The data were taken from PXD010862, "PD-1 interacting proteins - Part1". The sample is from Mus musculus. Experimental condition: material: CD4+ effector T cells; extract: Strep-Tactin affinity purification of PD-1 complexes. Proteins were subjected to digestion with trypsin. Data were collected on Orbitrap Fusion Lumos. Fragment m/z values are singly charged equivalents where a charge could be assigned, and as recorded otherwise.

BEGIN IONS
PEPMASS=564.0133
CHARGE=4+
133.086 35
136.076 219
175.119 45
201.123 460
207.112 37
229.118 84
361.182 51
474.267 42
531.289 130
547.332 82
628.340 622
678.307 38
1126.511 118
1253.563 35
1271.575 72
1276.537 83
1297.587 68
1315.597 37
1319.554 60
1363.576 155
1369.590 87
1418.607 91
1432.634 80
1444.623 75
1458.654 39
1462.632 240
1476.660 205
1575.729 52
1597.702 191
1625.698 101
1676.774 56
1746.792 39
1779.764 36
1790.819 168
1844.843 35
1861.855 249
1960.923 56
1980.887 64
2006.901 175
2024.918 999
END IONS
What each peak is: none
Suggested sequence: no reliable match